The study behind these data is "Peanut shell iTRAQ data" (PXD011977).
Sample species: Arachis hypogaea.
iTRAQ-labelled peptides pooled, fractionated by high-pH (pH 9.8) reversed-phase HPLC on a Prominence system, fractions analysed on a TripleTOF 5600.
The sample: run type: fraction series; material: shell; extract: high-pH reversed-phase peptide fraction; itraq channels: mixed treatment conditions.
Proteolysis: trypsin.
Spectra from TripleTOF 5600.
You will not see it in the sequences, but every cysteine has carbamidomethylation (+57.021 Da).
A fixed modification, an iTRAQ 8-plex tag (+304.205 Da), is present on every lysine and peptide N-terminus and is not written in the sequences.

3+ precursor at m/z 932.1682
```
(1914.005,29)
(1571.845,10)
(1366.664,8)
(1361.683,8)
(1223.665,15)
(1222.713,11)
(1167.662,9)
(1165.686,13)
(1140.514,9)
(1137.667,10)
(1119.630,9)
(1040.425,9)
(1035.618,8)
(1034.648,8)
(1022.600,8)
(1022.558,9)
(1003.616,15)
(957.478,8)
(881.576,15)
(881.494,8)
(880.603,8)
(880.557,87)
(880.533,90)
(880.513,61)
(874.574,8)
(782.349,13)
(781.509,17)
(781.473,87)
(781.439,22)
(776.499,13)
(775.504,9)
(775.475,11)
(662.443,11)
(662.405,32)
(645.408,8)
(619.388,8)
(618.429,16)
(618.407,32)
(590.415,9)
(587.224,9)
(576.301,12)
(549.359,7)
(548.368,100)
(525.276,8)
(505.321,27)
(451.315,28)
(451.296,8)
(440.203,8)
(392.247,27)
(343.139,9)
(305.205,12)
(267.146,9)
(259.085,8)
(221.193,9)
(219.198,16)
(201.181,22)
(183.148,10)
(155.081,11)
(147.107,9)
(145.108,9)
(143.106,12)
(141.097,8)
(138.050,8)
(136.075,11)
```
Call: SILYVPGMGPLN(+0.98)NEEVINPK with an M+1 precursor - 0.35 or SILYVPGMGPLNN(+0.98)EEVINPK with an M+1 precursor - 0.25 or SILYVPGMGPLN(+0.98)N(+0.98)EEVINPK - 0.05 or something else - 0.35
Measured neutral mass: 2793.483 Da (M+1 peak)
Explained peaks under the best match:
  136.075 Y immonium
  155.081 int PG
  343.139 int PGMG
  392.247 b1
  451.315 y1
  505.321 b2
  548.368 y2
  590.415 a3
  618.407 b3
  662.405 y3
  775.504 y4
  781.473 b4
  874.574 y5
  880.533 b5
  957.478 y15++
  1003.616 y6
  1571.845 y11
  1914.005 y15